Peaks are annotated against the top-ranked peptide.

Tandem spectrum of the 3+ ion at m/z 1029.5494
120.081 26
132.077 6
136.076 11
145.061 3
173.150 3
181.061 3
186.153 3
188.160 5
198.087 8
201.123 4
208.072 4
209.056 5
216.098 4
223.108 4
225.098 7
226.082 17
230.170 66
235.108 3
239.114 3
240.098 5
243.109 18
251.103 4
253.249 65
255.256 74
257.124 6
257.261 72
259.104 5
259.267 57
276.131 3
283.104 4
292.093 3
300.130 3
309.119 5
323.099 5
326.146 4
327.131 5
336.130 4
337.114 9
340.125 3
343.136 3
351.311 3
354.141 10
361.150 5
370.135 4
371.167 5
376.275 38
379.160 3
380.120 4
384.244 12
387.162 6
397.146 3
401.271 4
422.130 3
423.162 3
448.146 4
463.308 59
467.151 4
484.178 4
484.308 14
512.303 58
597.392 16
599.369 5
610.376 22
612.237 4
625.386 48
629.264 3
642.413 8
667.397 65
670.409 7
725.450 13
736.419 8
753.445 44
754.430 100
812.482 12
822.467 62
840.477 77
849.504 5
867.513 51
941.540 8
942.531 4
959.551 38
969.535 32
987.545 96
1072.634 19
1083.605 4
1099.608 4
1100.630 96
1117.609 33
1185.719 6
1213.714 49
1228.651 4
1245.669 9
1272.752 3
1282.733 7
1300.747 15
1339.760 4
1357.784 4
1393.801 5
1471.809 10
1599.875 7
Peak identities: [(120.08, "imm F"), (136.08, "imm Y"), (145.06, "int. SG"), (198.09, "int. QS-H2O"), (201.12, "int. LS"), (216.10, "int. QS"), (223.11, "int. SY-CO"), (230.17, "intact tag"), (235.11, "int. SF"), (243.11, "int. NQ"), (251.10, "int. SY"), (257.12, "int. QQ"), (259.10, "int. SGN"), (300.13, "int. GNQ"), (361.15, "int. QSY-H2O"), (371.17, "int. QNQ"), (376.28, "y1+"), (379.16, "int. QSY"), (384.24, "b2+"), (387.16, "int. SGNQ"), (463.31, "y2+"), (484.31, "a3+"), (512.30, "b3+"), (597.39, "a4+"), (610.38, "y3+"), (625.39, "b4+"), (667.40, "y4+"), (725.45, "a5+"), (736.42, "b5-NH3+"), (753.45, "b5+"), (754.43, "y5+"), (812.48, "a6+"), (822.47, "b6-H2O+"), (840.48, "b6+"), (849.50, "y6-H2O+"), (867.51, "y6+"), (959.55, "a7+"), (969.54, "b7-H2O+"), (987.55, "b7+"), (1072.63, "a8+"), (1083.61, "b8-NH3+"), (1099.61, "y8-H2O+"), (1100.63, "b8+"), (1117.61, "y8+"), (1185.72, "a9+"), (1213.71, "b9+"), (1228.65, "y9-NH3+"), (1245.67, "y9+"), (1272.75, "a10+"), (1282.73, "b10-H2O+"), (1300.75, "b10+"), (1339.76, "b11-H2O+"), (1471.81, "b12+"), (1599.88, "b13+")]
Proposed peptide: [TMT6plex]-PGQLQSFLLSGNQNQQSYLSGFSK[TMT6plex]
How sure: 0.99
PTMs: a TMT 6/10/11-plex tag on the N-terminus and a TMT 6/10/11-plex tag on K24
Calculated monoisotopic mass: 3085.6238 Da
Mass error: +0.8 ppm
Explained intensity: 74%
Backbone bonds with an ion: 19 of 23
Measured neutral mass: 3085.626 Da

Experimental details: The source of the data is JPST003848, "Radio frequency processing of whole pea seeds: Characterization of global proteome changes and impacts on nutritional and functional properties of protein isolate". Origin (species): Lathyrus oleraceus subsp. oleraceus. Digestion of the proteins employed trypsin. Instrument for these spectra: Q Exactive.